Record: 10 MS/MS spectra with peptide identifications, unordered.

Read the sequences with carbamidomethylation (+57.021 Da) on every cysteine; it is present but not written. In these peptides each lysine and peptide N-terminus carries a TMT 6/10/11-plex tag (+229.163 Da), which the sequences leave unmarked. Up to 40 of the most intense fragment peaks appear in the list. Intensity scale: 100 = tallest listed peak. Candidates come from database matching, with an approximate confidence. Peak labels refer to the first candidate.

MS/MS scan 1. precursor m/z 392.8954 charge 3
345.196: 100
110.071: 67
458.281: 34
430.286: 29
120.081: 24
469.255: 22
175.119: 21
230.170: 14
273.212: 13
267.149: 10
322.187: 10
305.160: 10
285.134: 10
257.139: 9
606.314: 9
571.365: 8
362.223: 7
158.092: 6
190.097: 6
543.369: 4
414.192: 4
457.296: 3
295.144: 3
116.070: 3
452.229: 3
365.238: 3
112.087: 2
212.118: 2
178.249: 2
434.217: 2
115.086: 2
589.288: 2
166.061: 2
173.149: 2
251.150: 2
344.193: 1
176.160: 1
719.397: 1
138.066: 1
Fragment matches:
| m/z | ion |
|---|---|
| 110.071 | Imm-H |
| 112.087 | Imm-R-NH3 |
| 120.081 | Imm-F |
| 158.092 | y1-NH3 |
| 175.119 | y1 |
| 230.170 | whole tag |
| 251.150 | internal IH |
| 257.139 | internal HF-CO |
| 285.134 | internal HF |
| 295.144 | y4-NH3++ |
| 305.160 | y2-NH3 |
| 322.187 | y2 |
| 345.196 | b1 |
| 430.286 | a2 |
| 452.229 | y3-NH3 |
| 458.281 | b2 |
| 469.255 | y3 |
| 543.369 | a3 |
| 571.365 | b3 |
| 589.288 | y4-NH3 |
| 606.314 | y4 |
| 719.397 | y5 |
Candidate: DIIHFFR
Reliability: high
Next best: -
PTMs: only the fixed ones | Molecular formula: C54[13C]4H86N13[15N]O12 | Intensity explained: 86% | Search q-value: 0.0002 | Source protein: Double-strand break repair protein MRE11 (MRE11, P49959)

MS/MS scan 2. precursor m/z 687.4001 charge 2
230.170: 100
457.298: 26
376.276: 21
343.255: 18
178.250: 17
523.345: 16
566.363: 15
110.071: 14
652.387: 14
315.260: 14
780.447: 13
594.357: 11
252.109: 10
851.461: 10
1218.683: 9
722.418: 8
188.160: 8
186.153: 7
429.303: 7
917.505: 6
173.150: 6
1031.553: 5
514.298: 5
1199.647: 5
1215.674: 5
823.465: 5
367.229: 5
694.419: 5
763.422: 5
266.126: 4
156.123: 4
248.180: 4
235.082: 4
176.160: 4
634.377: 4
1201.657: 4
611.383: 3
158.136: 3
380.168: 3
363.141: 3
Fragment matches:
| m/z | ion |
|---|---|
| 110.071 | Imm-H |
| 230.170 | whole tag |
| 252.109 | internal NH |
| 266.126 | internal HQ |
| 315.260 | a1 |
| 343.255 | b1 |
| 376.276 | y1 |
| 380.168 | internal NHQ |
| 429.303 | a2 |
| 457.298 | b2 |
| 523.345 | y2 |
| 566.363 | a3 |
| 594.357 | b3 |
| 634.377 | y3-H2O |
| 652.387 | y3 |
| 694.419 | a4 |
| 722.418 | b4 |
| 763.422 | y4-NH3 |
| 780.447 | y4 |
| 823.465 | a5 |
| 851.461 | b5 |
| 917.505 | y5 |
| 1031.553 | y6 |
Candidate: LNHQEFK
Reliability: high
Next best: -
PTMs: only the fixed ones | Molecular formula: C57[13C]8H102N14[15N]2O16 | Intensity explained: 78% | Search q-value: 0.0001 | Source protein: Spectrin alpha chain, non-erythrocytic 1 (SPTAN1, Q13813)

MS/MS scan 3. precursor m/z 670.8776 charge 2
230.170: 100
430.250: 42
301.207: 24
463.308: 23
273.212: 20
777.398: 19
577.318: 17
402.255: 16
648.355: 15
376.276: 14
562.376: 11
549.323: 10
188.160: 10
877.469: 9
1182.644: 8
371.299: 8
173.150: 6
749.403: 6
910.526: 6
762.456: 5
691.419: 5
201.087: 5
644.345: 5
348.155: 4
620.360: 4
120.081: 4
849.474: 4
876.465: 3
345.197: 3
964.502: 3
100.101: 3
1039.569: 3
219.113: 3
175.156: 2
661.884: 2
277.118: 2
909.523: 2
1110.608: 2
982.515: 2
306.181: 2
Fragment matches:
| m/z | ion |
|---|---|
| 230.170 | whole tag |
| 345.197 | b1 |
| 376.276 | y1 |
| 463.308 | y2 |
| 644.345 | b4 |
| 661.884 | precursor-H2O++ |
Candidate: DLADYASK
Reliability: fairly high
Next best: -
PTMs: only the fixed ones | Molecular formula: C54[13C]8H99N11[15N]2O19 | Intensity explained: 34% | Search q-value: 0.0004 | Source protein: Ubiquitin conjugation factor E4 A (UBE4A, Q14139)

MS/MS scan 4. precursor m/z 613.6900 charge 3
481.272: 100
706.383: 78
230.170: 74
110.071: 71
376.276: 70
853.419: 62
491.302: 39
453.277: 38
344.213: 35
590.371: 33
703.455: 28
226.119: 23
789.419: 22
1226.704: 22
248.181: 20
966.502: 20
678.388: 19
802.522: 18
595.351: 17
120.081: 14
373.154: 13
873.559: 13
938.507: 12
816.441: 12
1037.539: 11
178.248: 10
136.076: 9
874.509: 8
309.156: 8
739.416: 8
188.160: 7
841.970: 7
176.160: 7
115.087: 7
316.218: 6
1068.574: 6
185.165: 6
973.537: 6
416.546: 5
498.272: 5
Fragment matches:
| m/z | ion |
|---|---|
| 110.071 | Imm-H |
| 226.119 | internal PQ |
| 230.170 | whole tag |
| 316.218 | a1 |
| 344.213 | b1 |
| 373.154 | internal PQM[Oxidation] |
| 376.276 | y1 |
| 453.277 | a2 |
| 481.272 | b2 |
| 491.302 | y2 |
| 590.371 | y3 |
| 678.388 | a4 |
| 703.455 | y4 |
| 706.383 | b4 |
| 739.416 | y11-H2O++ |
| 789.419 | b5-CH4SO |
| 802.522 | y5 |
| 853.419 | b5 |
| 873.559 | y6 |
| 938.507 | a6 |
| 966.502 | b6 |
| 973.537 | b7-CH4SO |
| 1037.539 | b7 |
Candidate: NHPQM[Oxidation]IAVLVDK
Reliability: high
Next best: -
PTMs: oxidation on M5 | Molecular formula: C76[13C]8H141N19[15N]2O22S | Intensity explained: 82% | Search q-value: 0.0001 | Source protein: Nuclear cap-binding protein subunit 1 (NCBP1, Q09161)

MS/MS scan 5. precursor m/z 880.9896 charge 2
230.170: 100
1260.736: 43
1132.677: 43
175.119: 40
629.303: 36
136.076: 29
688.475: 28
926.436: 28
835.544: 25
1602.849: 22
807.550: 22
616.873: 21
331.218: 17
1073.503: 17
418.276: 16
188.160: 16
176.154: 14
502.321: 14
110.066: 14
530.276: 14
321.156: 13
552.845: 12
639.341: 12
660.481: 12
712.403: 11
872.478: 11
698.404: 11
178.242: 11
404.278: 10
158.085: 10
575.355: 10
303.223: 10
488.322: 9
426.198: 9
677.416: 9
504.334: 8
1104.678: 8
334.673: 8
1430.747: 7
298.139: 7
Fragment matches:
| m/z | ion |
|---|---|
| 136.076 | Imm-Y |
| 175.119 | y1 |
| 230.170 | whole tag |
| 298.139 | internal PAE |
| 303.223 | a1 |
| 321.156 | y2-NH3 |
| 331.218 | b1 |
| 426.198 | internal PAEQ |
| 502.321 | b5++ |
| 629.303 | y4 |
| 660.481 | a2 |
| 688.475 | b2 |
| 712.403 | b8++ |
| 807.550 | a3 |
| 835.544 | b3 |
| 872.478 | precursor-NH3++ |
| 926.436 | y7 |
| 1073.503 | y8 |
| 1104.678 | a6 |
| 1132.677 | b6 |
| 1260.736 | b7 |
Candidate: TKFPAEQYYR
Reliability: high
Next best: -
PTMs: only the fixed ones | Molecular formula: C77[13C]8H127N17[15N]2O21 | Intensity explained: 69% | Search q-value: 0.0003 | Source protein: Translin (TSN, Q15631)

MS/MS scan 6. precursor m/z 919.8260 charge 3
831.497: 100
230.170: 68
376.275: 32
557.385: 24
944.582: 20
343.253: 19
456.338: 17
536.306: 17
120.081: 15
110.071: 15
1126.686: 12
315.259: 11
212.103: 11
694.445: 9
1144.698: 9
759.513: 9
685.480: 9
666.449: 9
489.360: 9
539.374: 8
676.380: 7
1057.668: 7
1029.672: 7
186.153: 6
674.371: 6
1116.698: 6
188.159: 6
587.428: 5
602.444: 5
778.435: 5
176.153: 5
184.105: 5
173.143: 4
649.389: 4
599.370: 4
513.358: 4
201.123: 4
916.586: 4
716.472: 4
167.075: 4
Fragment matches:
| m/z | ion |
|---|---|
| 120.081 | Imm-F |
| 201.123 | internal IS |
| 230.170 | whole tag |
| 376.275 | y1 |
| 536.306 | y2 |
| 587.428 | b1 |
| 599.370 | b7-H2O++ |
| 649.389 | y3 |
| 716.472 | b2 |
| 778.435 | y4 |
| 831.497 | b3 |
| 916.586 | a4 |
| 944.582 | b4 |
| 1029.672 | a5 |
| 1057.668 | b5 |
| 1116.698 | a6 |
| 1126.686 | b6-H2O |
| 1144.698 | b6 |
Candidate: KEDLISAFGTDDQTEICK
Reliability: high
Next best: -
PTMs: only the fixed ones | Molecular formula: C111[13C]12H200N25[15N]3O40S | Intensity explained: 62% | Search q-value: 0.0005 | Source protein: Ribosome maturation protein SBDS (SBDS, Q9Y3A5)

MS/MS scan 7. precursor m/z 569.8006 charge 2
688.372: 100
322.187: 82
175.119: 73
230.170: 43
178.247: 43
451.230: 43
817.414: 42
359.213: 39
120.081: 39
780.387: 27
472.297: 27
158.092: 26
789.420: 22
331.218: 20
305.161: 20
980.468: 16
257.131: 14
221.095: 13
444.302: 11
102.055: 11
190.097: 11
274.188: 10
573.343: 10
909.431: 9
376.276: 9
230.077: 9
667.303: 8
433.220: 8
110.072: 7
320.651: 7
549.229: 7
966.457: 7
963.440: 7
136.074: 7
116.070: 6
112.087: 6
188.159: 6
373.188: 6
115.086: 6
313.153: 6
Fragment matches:
| m/z | ion |
|---|---|
| 102.055 | Imm-E |
| 112.087 | Imm-R-NH3 |
| 120.081 | Imm-F |
| 158.092 | y1-NH3 |
| 175.119 | y1 |
| 230.170 | whole tag |
| 305.161 | y2-NH3 |
| 322.187 | y2 |
| 331.218 | a1 |
| 359.213 | b1 |
| 433.220 | y3-H2O |
| 444.302 | a2 |
| 451.230 | y3 |
| 472.297 | b2 |
| 549.229 | y4-NH3 |
| 573.343 | b3 |
| 667.303 | y5 |
| 688.372 | b4 |
| 780.387 | y6 |
| 789.420 | a5 |
| 817.414 | b5 |
Candidate: ELTDEFR
Reliability: high
Next best: -
PTMs: only the fixed ones | Molecular formula: C47[13C]4H80N11[15N]O17 | Intensity explained: 77% | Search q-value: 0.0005 | Source protein: Acyl-CoA (8-3)-desaturase (FADS1, O60427)

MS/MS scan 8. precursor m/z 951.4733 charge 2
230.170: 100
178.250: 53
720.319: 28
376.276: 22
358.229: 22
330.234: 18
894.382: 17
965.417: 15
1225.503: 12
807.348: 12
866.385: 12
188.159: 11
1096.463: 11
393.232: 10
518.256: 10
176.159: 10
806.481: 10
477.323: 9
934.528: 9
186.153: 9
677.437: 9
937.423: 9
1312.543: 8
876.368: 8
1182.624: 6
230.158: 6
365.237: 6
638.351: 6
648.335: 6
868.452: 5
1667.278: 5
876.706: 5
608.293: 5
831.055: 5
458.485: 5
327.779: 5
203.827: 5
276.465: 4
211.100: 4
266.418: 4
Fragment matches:
| m/z | ion |
|---|---|
| 230.170 | whole tag |
| 330.234 | a1 |
| 358.229 | b1 |
| 376.276 | y1 |
| 477.323 | y2 |
| 518.256 | b2 |
| 677.437 | y4 |
| 720.319 | b4 |
| 806.481 | y5 |
| 807.348 | b5 |
| 866.385 | a6 |
| 876.368 | b6-H2O |
| 894.382 | b6 |
| 937.423 | a7 |
| 965.417 | b7 |
| 1096.463 | b8 |
| 1182.624 | y9 |
| 1225.503 | b9 |
| 1312.543 | b10 |
Candidate: QCSDSSAMESLTK
Reliability: high
Next best: -
PTMs: only the fixed ones | Molecular formula: C71[13C]8H134N18[15N]2O29S2 | Intensity explained: 65% | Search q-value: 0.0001 | Source protein: Stalled ribosome sensor GCN1 (GCN1, Q92616)

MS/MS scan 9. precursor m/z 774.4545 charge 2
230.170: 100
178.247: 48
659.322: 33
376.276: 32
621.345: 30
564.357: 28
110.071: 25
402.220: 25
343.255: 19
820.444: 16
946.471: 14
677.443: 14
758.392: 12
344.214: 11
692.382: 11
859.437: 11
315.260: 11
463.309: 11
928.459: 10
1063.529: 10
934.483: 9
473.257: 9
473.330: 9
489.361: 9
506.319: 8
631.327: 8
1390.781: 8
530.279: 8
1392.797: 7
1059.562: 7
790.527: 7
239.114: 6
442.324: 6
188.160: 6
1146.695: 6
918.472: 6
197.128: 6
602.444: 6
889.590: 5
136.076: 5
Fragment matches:
| m/z | ion |
|---|---|
| 230.170 | whole tag |
| 376.276 | y1 |
| 402.220 | b2 |
| 473.257 | b3 |
| 489.361 | y2 |
| 530.279 | b4 |
| 602.444 | y3 |
| 631.327 | a5 |
| 659.322 | b5 |
| 758.392 | b6 |
| 790.527 | y5 |
| 859.437 | b7 |
| 889.590 | y6 |
| 918.472 | a8 |
| 928.459 | b8-H2O |
| 946.471 | b8 |
| 1059.562 | b9 |
| 1146.695 | y9 |
Candidate: GDAGEVTSLLK
Reliability: high
Next best: -
PTMs: only the fixed ones | Molecular formula: C62[13C]8H120N14[15N]2O22 | Intensity explained: 50% | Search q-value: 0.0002 | Source protein: NGFI-A-binding protein 2 (NAB2, Q15742)

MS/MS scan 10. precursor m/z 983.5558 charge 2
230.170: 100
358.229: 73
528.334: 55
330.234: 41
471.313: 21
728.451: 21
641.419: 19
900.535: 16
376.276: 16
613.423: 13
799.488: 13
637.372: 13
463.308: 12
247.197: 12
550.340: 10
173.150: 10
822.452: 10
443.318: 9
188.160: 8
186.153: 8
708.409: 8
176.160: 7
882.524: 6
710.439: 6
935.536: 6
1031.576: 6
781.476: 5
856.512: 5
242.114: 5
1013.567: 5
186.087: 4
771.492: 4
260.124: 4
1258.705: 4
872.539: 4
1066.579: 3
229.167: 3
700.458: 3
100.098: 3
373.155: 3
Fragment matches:
| m/z | ion |
|---|---|
| 186.087 | internal NA |
| 230.170 | whole tag |
| 242.114 | internal SAT-H2O |
| 260.124 | internal SAT |
| 330.234 | a1 |
| 358.229 | b1 |
| 376.276 | y1 |
| 443.318 | a2 |
| 463.308 | y2 |
| 471.313 | b2 |
| 528.334 | b3 |
| 550.340 | y3 |
| 613.423 | a4 |
| 637.372 | y4 |
| 641.419 | b4 |
| 700.458 | a5 |
| 708.409 | y5 |
| 710.439 | b5-H2O |
| 728.451 | b5 |
| 771.492 | a6 |
| 781.476 | b6-H2O |
| 799.488 | b6 |
| 822.452 | y6 |
| 872.539 | a7 |
| 882.524 | b7-H2O |
| 900.535 | b7 |
| 935.536 | y7 |
| 1013.567 | b8-H2O |
| 1031.576 | b8 |
| 1066.579 | y8 |
| 1258.705 | b10 |
Candidate: QLGISATMLNASSSK
Reliability: high
Next best: -
PTMs: only the fixed ones | Molecular formula: C78[13C]8H150N20[15N]2O27S | Intensity explained: 90% | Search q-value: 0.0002 | Source protein: ATP-dependent DNA helicase Q1 (RECQL, P46063)

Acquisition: Source organism: Homo sapiens. Digestion was done with trypsin. Tandem mass spectra were obtained on Q Exactive.